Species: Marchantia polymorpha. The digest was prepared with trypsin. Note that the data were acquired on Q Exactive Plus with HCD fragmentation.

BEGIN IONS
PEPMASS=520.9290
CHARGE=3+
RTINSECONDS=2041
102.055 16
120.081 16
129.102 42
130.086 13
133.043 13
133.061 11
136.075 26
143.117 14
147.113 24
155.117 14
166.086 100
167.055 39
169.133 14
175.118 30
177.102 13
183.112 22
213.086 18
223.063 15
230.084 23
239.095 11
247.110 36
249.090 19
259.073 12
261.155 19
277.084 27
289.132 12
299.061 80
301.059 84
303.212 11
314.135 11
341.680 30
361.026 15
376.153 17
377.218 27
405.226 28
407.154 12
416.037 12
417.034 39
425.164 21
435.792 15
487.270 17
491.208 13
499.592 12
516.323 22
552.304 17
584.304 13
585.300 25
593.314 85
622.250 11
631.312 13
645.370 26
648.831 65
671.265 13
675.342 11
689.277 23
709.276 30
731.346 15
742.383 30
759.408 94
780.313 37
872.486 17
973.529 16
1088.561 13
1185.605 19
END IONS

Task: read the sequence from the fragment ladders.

The precursor sits at m/z 520.9290 with charge 3+, so the neutral mass is 1559.765 Da.

We read the y series from the C-terminus, starting from water plus a proton (19.018):
y1 147.113: +128.095 = K
y2 303.212: +156.099 = R
y4 516.323: +213.111 = a gap that could be G + R, or N + V
y5 645.370: +129.047 = E
y6 759.408: +114.038 = N
y7 872.486: +113.078 = L/I
y8 973.529: +101.043 = T
y9 1088.561: +115.032 = D
y10 1185.605: +97.044 = P
Final y -> MH+: 375.17 = a gap that this step does not resolve

For the b series, read from the N-terminus and start from a proton (1.007):
b2 247.110: +246.103 = a gap that could be M(+15.99) + V
b3 376.153: +129.043 = E
b ion 689.277: +313.124 = a gap that this step does not resolve

These singly charged ions give only part of the sequence: <246.103>EPDTLNE<213.111>RK. Read L as L or I.

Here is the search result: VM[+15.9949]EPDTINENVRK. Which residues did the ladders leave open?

- VM[+15.9949]: calculated 246.104, observed 246.103
- NV: calculated 213.111, observed 213.111
The peptide's calculated mass is 1559.761 Da.

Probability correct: 0.99
Assigned peaks:
102.055 imm E
129.102 y1-18
130.086 y1-17
147.113 y1
183.112 b2-64
247.110 b2
303.212 y2
314.135 int PDT
376.153 b3
487.270 y8(2+)
499.592 parent-64(3+)
516.323 y4
584.304 y10-18(2+)
593.314 y10(2+)
645.370 y5
648.831 y11-18(2+)
671.265 b6-18
689.277 b6
731.346 y12(2+)
742.383 y6-17
759.408 y6
872.486 y7
973.529 y8
1088.561 y9
1185.605 y10